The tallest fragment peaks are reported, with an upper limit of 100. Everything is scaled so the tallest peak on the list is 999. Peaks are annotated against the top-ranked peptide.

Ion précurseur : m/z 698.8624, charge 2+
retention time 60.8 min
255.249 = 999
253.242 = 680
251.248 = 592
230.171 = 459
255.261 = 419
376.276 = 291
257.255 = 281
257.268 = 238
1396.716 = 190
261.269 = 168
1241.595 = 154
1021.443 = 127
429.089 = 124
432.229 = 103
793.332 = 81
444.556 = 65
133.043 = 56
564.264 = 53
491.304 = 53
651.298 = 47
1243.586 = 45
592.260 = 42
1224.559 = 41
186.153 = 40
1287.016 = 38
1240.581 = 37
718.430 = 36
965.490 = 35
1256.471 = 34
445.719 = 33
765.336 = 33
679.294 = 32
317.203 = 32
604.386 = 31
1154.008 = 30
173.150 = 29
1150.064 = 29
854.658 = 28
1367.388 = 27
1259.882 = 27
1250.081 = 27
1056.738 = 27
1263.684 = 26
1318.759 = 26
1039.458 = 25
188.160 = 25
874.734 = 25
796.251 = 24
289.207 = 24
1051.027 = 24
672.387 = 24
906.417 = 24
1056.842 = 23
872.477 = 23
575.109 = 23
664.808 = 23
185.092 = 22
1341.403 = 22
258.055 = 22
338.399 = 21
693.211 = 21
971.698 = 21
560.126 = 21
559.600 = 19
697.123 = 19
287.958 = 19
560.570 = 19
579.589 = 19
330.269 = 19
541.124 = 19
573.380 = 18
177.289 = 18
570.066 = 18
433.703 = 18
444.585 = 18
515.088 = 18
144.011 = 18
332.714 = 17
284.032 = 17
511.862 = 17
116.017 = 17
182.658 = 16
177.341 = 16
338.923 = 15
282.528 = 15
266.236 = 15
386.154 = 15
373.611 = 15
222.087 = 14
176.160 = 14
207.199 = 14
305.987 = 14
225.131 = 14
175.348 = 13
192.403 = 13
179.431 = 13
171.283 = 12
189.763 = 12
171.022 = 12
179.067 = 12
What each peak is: y(1) +K[TMT6plex] at 376.276 | y(2) +D at 491.304 | y(3) +I at 604.386 | y(4) +N at 718.430 | y(6) +C[Carbamidomethyl]S at 965.490 | b(1) +[TMT6plex]-S at 317.203 | b(2) +D at 432.229 | b(3) +C[Carbamidomethyl] at 592.260 | b(4) +S at 679.294 | b(5) +N at 793.332 | b(6) +I at 906.417 | b(7) +D at 1021.443 | a(1) at 289.207 | a(3) at 564.264 | a(4) at 651.298 | a(5) at 765.336 | prec at 1396.716 | immonium C(cam) at 133.043 | intact tag at 230.171
Assignment: [TMT6plex]-SDC[Carbamidomethyl]SNIDK[TMT6plex]
Estimated probability: 90%
Mods: a TMT 6/10/11-plex tag on the N-terminus, carbamidomethylation on C3 and a TMT 6/10/11-plex tag on K8
Formula: C51[13C]8H99N13[15N]2O21S
Precursor error: +2.3 ppm
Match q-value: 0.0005
Observed mass: 1395.710 Da

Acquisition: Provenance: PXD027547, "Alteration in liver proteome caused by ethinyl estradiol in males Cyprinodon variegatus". Organism: Cyprinodon variegatus. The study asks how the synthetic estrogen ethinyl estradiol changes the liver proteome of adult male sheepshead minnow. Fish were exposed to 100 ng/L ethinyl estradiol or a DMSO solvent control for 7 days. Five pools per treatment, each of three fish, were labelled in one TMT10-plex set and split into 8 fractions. Experimental condition: run type: fraction series; material: liver; sex: male; TMT mix: 5 ethinyl estradiol 100 ng/L pools and 5 solvent control (DMSO) pools; time: 7 days exposure. The peptides come from proteins digested with trypsin. MS instrument: LTQ Orbitrap Elite.